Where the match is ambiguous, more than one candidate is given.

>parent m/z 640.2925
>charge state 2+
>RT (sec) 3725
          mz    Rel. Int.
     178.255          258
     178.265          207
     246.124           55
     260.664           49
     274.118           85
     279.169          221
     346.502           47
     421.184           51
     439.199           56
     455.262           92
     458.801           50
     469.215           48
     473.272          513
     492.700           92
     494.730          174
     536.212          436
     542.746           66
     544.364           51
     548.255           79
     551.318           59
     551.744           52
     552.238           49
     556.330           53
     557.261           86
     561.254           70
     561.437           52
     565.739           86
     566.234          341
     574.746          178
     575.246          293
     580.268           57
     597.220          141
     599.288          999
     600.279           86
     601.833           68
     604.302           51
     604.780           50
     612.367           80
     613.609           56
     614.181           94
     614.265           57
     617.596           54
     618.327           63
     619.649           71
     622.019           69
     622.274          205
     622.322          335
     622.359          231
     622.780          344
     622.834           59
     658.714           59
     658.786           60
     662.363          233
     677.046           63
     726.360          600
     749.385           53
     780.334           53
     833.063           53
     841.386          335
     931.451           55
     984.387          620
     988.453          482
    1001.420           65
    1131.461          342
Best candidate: QYFDSRGM[+15.9949]FI
Posterior probability: 99%
Mods: oxidation on M8
Calculated monoisotopic mass: 1278.5703 Da
Share of listed intensity explained: 44%
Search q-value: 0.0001
Protein: Transmembrane protein 18 (TMEM18, Q96B42)
Matched peaks:
984.39 → b8-NH3
726.36 → y6
988.45 → y8
536.21 → b4-H2O
1131.46 → b9-NH3
566.23 → b9-NH3(2+)
841.39 → y7
662.36 → y6-CH4SO
279.17 → y2
574.75 → b9(2+)
494.73 → y8(2+)
492.70 → b8-NH3(2+)
565.74 → b9-H2O(2+)
274.12 → b2-H2O
1001.42 → b8
439.20 → b3
780.33 → b6-NH3
421.18 → b3-H2O

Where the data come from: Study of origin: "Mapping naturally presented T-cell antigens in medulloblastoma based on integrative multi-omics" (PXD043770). The biological material was derived from Homo sapiens. Conditions of this sample: material: brain tumor tissue; clinical group: medulloblastoma; extract: HLA class I immunoprecipitation (W6/32). Digestion: none; peptides measured without protease treatment. Recorded with CID fragmentation (instrument: Orbitrap Fusion Lumos).